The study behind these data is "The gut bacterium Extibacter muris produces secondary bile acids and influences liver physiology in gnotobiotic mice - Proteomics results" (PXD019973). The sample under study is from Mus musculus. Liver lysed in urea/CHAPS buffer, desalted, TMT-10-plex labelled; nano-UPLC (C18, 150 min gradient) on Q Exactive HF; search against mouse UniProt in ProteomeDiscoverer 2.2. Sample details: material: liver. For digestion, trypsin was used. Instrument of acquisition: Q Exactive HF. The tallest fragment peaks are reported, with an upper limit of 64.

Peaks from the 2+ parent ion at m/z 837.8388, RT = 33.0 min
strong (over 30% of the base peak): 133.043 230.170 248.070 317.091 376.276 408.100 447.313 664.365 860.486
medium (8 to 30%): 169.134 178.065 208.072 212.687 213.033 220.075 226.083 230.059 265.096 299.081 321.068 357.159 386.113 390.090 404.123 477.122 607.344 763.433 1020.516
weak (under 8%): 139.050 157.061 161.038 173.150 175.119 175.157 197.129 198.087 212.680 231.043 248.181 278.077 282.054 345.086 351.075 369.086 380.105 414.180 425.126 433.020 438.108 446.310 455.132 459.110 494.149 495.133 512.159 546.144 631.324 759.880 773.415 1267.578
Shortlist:
  SC[Carbamidomethyl]C[Carbamidomethyl]SC[Carbamidomethyl]C[Carbamidomethyl]PVGC[Carbamidomethyl]AK[TMT6plex] (98%)
Chemical formula: C60[13C]4H108N19[15N]O22S5
Theoretical neutral mass: 1673.6655 Da
Mass error: -1.5 ppm
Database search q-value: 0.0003
Precursor neutral mass: 1673.663 Da
Order taken from the database: S1-C2
Explained peaks: 376.28 = y1 +K[TMT6plex]; 447.31 = y2 +A; 607.34 = y3 +C[Carbamidomethyl]; 664.37 = y4 +G; 763.43 = y5 +V; 860.49 = y6 +P; 1020.52 = y7 +C[Carbamidomethyl]; 1267.58 = y9 +SC[Carbamidomethyl]; 248.07 = b2 +SC[Carbamidomethyl]; 408.10 = b3 +C[Carbamidomethyl]; 495.13 = b4 +S; 230.06 = b2-H2O; 390.09 = b3-H2O; 477.12 = b4-H2O; 220.08 = a2; 380.11 = a3; 169.13 = int PV-CO; 197.13 = int PV; 321.07 = int C[Carbamidomethyl]C[Carbamidomethyl]; 357.16 = int C[Carbamidomethyl]PV; 414.18 = int C[Carbamidomethyl]PVG; 133.04 = immonium C(cam); 230.17 = whole tag